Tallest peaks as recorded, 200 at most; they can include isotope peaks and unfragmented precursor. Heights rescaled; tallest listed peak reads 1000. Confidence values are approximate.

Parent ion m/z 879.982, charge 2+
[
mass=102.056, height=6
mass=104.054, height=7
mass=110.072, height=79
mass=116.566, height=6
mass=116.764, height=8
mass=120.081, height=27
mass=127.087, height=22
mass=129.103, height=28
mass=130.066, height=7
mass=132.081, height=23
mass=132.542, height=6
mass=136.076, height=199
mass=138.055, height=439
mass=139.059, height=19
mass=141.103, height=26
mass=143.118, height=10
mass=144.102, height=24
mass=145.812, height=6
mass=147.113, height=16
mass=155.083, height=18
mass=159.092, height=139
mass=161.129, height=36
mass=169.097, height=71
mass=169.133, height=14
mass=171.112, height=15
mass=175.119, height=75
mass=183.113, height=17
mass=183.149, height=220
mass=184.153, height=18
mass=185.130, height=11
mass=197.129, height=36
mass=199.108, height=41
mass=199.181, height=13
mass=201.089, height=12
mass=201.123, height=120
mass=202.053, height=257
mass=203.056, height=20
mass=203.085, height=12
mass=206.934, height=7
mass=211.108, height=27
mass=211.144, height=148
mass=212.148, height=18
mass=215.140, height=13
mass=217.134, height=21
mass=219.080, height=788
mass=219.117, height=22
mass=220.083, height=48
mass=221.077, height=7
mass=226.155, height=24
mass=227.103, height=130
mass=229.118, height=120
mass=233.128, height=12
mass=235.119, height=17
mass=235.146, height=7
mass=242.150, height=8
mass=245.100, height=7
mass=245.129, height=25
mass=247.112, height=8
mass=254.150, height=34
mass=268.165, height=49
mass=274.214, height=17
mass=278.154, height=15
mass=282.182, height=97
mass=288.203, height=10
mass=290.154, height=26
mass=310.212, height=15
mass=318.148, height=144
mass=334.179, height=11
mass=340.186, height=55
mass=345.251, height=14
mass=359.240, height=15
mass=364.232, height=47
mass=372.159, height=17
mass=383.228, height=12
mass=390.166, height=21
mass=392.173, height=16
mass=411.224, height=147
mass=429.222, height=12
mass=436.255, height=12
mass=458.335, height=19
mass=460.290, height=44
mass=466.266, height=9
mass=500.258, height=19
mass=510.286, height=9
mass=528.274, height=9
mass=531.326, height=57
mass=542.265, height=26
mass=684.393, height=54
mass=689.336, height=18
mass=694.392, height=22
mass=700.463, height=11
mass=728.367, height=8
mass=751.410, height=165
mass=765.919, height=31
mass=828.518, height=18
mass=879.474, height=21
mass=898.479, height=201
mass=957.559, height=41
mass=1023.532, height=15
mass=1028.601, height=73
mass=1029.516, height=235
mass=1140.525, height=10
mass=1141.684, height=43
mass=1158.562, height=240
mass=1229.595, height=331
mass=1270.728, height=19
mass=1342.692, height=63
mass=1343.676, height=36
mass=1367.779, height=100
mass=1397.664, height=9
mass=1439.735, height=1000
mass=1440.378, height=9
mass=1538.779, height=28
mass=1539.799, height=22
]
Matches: unidentified

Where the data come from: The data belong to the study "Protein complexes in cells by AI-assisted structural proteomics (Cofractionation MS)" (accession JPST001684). Taxonomy: Bacillus subtilis subsp. subtilis str. 168. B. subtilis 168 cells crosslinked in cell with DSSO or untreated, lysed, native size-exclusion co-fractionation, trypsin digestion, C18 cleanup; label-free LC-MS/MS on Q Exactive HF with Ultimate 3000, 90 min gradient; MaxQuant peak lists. Recorded for this sample: strain: 168. Cleavage enzyme: trypsin.